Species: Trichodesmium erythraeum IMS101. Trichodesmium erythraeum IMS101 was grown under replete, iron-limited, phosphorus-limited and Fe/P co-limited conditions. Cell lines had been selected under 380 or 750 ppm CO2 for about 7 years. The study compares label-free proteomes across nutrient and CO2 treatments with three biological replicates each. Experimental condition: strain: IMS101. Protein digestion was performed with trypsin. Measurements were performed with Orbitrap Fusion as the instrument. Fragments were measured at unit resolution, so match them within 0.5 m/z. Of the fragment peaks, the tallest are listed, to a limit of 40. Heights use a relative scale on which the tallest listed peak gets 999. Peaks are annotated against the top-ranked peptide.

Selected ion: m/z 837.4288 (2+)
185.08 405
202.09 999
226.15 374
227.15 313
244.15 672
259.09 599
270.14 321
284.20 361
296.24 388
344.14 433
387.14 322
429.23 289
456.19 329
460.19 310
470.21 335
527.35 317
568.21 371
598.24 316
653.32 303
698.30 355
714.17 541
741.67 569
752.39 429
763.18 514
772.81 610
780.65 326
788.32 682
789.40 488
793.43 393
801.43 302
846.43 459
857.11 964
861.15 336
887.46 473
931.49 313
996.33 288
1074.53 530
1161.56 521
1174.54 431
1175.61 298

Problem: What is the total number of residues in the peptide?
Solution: A total of 15 residues.

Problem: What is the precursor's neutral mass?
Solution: 1672.843 Da, calculated as (m/z − 1.00728) × 2.

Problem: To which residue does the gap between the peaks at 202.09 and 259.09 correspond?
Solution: Delta = 57.00; match: glycine (G) (residue mass 57.02).

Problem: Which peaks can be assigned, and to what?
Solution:
b2 202.09
y7 788.32
y2 244.15
b3 259.09
y8 887.46
a4 344.14
y10 1174.54
b2-NH3 185.08
y2-H2O 226.15
y14²⁺ 780.65
y10 iso1 1175.61

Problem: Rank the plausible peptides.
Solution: NSGIQTWVSQESLPK
Confidence: 0.98